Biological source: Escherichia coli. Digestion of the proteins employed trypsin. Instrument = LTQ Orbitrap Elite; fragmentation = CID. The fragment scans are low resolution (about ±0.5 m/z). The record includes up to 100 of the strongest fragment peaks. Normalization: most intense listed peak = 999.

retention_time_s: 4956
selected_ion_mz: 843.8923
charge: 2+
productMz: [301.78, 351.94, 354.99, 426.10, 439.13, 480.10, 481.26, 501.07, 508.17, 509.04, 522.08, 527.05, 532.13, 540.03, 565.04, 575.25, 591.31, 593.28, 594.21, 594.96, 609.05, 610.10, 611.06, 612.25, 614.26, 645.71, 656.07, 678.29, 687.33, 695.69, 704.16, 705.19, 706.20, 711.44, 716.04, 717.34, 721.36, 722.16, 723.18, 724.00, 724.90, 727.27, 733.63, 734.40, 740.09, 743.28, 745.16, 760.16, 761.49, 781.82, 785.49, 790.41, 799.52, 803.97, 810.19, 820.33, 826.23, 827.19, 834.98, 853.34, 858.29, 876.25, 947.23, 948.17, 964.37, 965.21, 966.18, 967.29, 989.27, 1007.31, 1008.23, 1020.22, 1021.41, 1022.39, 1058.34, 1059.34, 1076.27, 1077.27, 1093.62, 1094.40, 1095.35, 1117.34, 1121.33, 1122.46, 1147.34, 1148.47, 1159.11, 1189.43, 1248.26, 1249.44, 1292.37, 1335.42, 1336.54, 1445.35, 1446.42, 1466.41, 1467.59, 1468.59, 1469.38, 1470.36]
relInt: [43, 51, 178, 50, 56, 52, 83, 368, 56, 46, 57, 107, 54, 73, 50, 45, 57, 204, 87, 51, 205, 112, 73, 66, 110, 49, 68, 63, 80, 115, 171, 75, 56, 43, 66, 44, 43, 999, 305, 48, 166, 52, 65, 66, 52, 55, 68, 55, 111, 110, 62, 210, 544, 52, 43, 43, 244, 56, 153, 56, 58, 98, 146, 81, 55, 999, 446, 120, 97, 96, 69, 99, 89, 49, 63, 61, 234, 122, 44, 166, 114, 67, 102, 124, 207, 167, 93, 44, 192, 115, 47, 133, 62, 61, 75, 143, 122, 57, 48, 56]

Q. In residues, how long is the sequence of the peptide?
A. 15 amino acid residues.

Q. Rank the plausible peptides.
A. LKTSYEPQEATSMMA
Assignment confidence: 99%

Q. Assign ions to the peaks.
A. 722.16: b(6) | 965.21: y(9) | 799.52: b(14)^2 | 966.18: y(9) 13C | 723.18: b(6) 13C | 1076.27: b(9) | 1147.34: b(10) | 704.16: b(6)-H2O | 1148.47: b(10) 13C | 834.98: precursor-H2O^2 | 947.23: b(8) | 1466.41: b(13) | 1335.42: b(12) | 1467.59: b(13) 13C | 611.06: y(6) | 540.03: y(5) | 1058.34: b(9)-H2O | 1336.54: b(12) 13C | 1445.35: y(13) | 522.08: y(5)-H2O | 740.09: y(7) | 351.94: y(3) | 575.25: b(5)-H2O

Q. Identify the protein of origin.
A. Protease HtpX (htpX, P65813), residues 245 to 259.

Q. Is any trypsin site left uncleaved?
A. The sequence shows 1: after K2.